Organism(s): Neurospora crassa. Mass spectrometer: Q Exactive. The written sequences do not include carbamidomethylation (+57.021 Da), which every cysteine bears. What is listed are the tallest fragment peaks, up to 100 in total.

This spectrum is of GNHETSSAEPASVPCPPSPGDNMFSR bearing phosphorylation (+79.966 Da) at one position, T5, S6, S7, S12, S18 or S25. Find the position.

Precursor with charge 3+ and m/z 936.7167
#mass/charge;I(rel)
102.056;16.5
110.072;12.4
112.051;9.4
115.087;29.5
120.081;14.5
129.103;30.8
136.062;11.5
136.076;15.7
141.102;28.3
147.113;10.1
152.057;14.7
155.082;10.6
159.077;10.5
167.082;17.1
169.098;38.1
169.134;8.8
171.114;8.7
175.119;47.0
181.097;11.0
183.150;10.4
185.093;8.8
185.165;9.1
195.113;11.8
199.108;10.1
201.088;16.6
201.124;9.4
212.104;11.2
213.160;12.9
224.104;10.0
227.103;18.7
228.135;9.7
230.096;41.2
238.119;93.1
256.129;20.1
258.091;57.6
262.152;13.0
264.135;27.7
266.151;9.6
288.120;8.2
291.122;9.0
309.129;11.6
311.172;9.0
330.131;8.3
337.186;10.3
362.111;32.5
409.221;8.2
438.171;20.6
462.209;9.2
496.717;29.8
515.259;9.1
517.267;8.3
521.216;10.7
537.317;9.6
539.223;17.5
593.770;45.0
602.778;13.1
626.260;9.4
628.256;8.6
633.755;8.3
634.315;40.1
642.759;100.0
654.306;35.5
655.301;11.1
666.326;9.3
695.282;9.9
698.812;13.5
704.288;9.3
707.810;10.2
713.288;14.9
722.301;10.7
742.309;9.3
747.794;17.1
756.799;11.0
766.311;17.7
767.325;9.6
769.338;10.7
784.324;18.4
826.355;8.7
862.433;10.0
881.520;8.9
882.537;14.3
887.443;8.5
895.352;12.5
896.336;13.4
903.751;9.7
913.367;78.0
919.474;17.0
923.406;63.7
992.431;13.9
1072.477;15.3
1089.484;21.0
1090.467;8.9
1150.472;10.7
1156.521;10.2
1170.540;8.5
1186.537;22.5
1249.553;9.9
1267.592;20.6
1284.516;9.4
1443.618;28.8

Site: S18. Peptide: GNHETSSAEPASVPCPPS[Phospho]PGDNMFSR. Judged by y11²⁺ at 642.759 and y11 at 1284.516, the fit is to S18 and not to S12. Localization to S18 is in line with y2 at 262.152, y5 at 654.306 and y8 at 923.406; localization to S25 is not. Looking at y11²⁺ at 642.759, b8 at 784.324 and b9 at 913.367, the match is with S18, not with S7.

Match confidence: 0.99
Annotation:
175.119 → y1
262.152 → y2
409.221 → y3
654.306 → y5
769.338 → y6
826.355 → y7
923.406 → y8
462.209 → y8²⁺
1284.516 → y11
642.759 → y11²⁺
309.129 → b3
438.171 → b4
539.223 → b5
626.260 → b6
713.288 → b7
784.324 → b8
913.367 → b9
1089.484 → y10-H3PO4
1186.537 → y11-H3PO4
593.770 → y11-H3PO4²⁺
633.755 → y11-H2O²⁺
1443.618 → y13-H3PO4
291.122 → b3-H2O
521.216 → b5-H2O
695.282 → b7-H2O
766.311 → b8-H2O
895.352 → b9-H2O
896.336 → b9-NH3
1150.472 → b12-H2O
1249.553 → b13-H2O
141.102 → int. PA-CO
155.082 → int. PG
159.077 → int. SA
169.098 → int. PA
195.113 → int. PP
199.108 → int. EP-CO
201.088 → int. AE
227.103 → int. EP
230.096 → int. PC-CO
238.119 → int. PAS-H2O
256.129 → int. PAS
258.091 → int. PC
288.120 → int. SAE
362.111 → int. PPS[Phospho]
102.056 → imm(E)
110.072 → imm(H)
120.081 → imm(F)
655.301 → y5+i
767.325 → b8-H2O+i